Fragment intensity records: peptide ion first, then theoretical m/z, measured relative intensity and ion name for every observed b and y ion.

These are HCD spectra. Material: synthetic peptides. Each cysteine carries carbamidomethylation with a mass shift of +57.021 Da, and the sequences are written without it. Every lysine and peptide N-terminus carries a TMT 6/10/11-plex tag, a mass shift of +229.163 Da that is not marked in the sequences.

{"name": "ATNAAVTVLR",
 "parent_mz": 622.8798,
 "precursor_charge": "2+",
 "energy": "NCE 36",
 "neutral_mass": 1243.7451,
 "mz_array": [658.372, 175.119, 858.488, 757.441, 587.335, 944.552, 301.207, 516.298, 843.505, 729.462, 957.557, 402.255, 488.319, 288.203, 387.271],
 "intensity_array": [1000, 933, 600, 567, 433, 400, 300, 200, 200, 167, 133, 100, 100, 67, 67],
 "annotation": ["b5", "y1", "b7", "b6", "b4", "y9", "b1", "b3", "y8", "y7", "b8", "b2", "y4", "y2", "y3"]}

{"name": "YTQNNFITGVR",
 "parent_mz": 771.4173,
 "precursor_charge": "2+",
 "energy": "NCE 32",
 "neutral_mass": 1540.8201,
 "mz_array": [1149.601, 175.119, 393.234, 997.494, 850.426, 1110.578, 1048.553, 1367.716, 494.281, 622.340, 920.495, 1268.647, 736.383, 432.257, 331.209, 806.452, 545.341, 692.409, 1211.626, 274.187],
 "intensity_array": [1000, 830, 790, 740, 710, 430, 390, 330, 300, 290, 290, 290, 280, 270, 180, 170, 150, 150, 150, 50],
 "annotation": ["y10", "y1", "b1", "b6", "b5", "b7", "y9", "b10", "b2", "b3", "y8", "b9", "b4", "y4", "y3", "y7", "y5", "y6", "b8", "y2"]}

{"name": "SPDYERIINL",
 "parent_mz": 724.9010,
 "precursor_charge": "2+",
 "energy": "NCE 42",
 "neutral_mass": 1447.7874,
 "mz_array": [529.282, 317.202, 920.520, 489.248, 692.345, 1132.600, 821.388, 628.414, 246.145, 602.332, 659.354, 545.790, 1035.547, 132.102, 359.229, 757.457, 414.255],
 "intensity_array": [1000, 770, 480, 440, 370, 260, 220, 190, 120, 80, 80, 60, 50, 30, 30, 20, 10],
 "annotation": ["b3", "b1", "y7", "b6^2+", "b4", "y9", "b5", "y5", "y2", "b8^2+", "b9^2+", "b7^2+", "y8", "y1", "y3", "y6", "b2"]}

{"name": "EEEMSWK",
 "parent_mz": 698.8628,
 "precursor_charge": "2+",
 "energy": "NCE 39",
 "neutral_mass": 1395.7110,
 "mz_array": [617.298, 376.276, 359.213, 835.370, 748.339, 488.255, 649.387, 562.355, 780.428, 1038.513, 909.470],
 "intensity_array": [1000, 830, 620, 620, 540, 510, 470, 380, 360, 260, 220],
 "annotation": ["b3", "y1", "b1", "b5", "b4", "b2", "y3", "y2", "y4", "y6", "y5"]}

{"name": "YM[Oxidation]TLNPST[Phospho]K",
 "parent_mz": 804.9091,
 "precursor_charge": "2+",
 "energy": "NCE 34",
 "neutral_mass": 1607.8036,
 "mz_array": [376.276, 868.444, 393.234, 754.401, 641.317, 540.269, 1052.528, 968.502],
 "intensity_array": [1000, 570, 420, 200, 170, 160, 90, 50],
 "annotation": ["y1", "b5", "b1", "b4", "b3", "b2", "b7", "y6"]}